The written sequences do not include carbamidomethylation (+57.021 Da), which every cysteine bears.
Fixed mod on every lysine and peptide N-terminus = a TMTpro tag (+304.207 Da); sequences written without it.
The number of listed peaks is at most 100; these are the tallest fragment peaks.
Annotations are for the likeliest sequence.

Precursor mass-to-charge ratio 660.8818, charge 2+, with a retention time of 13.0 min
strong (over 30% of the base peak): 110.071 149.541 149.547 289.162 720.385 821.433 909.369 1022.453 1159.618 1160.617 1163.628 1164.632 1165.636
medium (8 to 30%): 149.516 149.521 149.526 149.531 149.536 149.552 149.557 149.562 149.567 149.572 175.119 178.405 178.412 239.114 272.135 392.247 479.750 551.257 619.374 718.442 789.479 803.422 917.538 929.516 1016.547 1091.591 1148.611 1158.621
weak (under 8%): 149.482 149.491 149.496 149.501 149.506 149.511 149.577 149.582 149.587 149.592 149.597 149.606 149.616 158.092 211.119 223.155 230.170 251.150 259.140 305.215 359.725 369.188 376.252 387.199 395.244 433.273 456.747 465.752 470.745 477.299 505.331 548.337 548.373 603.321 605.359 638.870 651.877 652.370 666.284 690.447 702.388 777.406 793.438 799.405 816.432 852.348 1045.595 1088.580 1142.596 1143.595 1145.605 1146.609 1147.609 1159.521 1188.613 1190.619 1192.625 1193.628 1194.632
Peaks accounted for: 158.09 is y1-NH3, 175.12 is y1, 259.14 is y2-NH3, 305.22 is cleaved tag, 387.20 is y3-NH3, 392.25 is b1, 456.75 is y8-NH3^2, 505.33 is b2, 603.32 is y5, 619.37 is b3, 651.88 is parent-H2O^2, 652.37 is parent-NH3^2, 690.45 is a4, 702.39 is y6, 718.44 is b4, 789.48 is b5, 799.41 is y7-NH3, 816.43 is y7, 917.54 is b6, 929.52 is y8, 1045.60 is b7
Best hit: SLNVAQQTR - high
PTMs: only the fixed ones
Formula: C49[13C]7H98N16[15N]2O18
Monoisotopic mass: 1319.7482 Da
Bonds covered: 8 of 8
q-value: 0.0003
Protein match: Myotubularin-related protein 9 (MTMR9, Q96QG7)
Species: Homo sapiens
Measured neutral mass: 1319.749 Da
Order not fixed by the main ion series: none

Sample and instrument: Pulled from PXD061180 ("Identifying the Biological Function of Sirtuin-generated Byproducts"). The sample was sourced from Homo sapiens. Conditions of this sample: strain: HCT116; material: cell lysate; extract: soluble fraction after 48-58 °C heat gradient; multiplexed treatments: water control, O-acetyl-ADP-ribose, ADP-ribose, nicotinamide, NAD, AMP (1 mM each). The sample was digested using trypsin. MS2 spectra: HCD, acquired on Orbitrap Fusion Lumos.